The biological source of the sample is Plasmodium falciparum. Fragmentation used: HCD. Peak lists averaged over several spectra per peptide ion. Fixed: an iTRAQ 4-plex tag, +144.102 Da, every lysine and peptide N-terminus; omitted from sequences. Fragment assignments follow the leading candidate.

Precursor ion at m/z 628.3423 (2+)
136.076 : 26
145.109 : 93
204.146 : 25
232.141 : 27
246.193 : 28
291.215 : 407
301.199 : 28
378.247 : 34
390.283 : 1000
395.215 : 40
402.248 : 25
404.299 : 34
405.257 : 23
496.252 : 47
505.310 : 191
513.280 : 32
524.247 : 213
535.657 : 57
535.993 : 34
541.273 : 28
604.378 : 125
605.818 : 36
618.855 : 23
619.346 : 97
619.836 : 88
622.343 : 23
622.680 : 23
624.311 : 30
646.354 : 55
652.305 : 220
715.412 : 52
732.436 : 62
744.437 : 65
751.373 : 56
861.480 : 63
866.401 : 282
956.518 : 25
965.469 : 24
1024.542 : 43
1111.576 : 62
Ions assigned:
291.215: y1
390.283: y2
505.310: y3
604.378: y4
732.436: y5
861.480: y6
1024.542: y7
232.141: b1
524.247: b3
652.305: b4
751.373: b5
866.401: b6
965.469: b7
715.412: y5-NH3
204.146: a1
496.252: a3
624.311: a4
136.076: imm Y
145.109: cleaved tag
Peptide: SYEQVDVK
Certainty: 99%
Modified residues: only the fixed ones
Share of listed intensity explained: 78%